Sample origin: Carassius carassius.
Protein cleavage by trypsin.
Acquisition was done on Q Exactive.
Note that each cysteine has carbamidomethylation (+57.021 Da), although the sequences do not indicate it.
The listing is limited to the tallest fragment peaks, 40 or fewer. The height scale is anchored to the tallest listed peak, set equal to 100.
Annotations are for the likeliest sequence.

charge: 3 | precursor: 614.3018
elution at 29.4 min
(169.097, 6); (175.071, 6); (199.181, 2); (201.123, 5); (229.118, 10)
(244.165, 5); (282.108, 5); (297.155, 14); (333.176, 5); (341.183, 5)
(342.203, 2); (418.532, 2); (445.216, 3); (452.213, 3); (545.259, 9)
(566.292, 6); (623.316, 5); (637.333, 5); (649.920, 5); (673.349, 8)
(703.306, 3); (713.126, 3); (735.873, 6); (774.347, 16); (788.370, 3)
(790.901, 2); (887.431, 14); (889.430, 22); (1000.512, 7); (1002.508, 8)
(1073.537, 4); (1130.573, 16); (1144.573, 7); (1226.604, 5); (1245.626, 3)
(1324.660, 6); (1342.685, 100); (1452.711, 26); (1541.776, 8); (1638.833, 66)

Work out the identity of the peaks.
| m/z | ion |
|---|---|
| 169.097 | internal PA |
| 175.071 | a2 |
| 282.108 | b3-H2O |
| 297.155 | internal PAQ |
| 333.176 | y3 |
| 341.183 | internal DKP |
| 445.216 | y8 2+ |
| 545.259 | y5 |
| 566.292 | internal PAQPTA |
| 623.316 | y12 2+ |
| 673.349 | y6 |
| 735.873 | y14 2+ |
| 788.370 | y7 |
| 889.430 | y8 |
| 1002.508 | y9 |
| 1073.537 | y10 |
| 1144.573 | y11 |
| 1245.626 | y12 |
| 1324.660 | y13-H2O |
| 1342.685 | y13 |
| 1452.711 | y14-H2O |
| 1541.776 | y15 |
| 1638.833 | y16 |

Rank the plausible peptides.
1. DSPAQPTAAITDKPDGEK, probability 99%
Apparently also in the isolation window: VEIIANDQGNR (2+), giving b2 229.118, b3 342.203, y6 703.306, y7 774.347, y8 887.431, y9 1000.512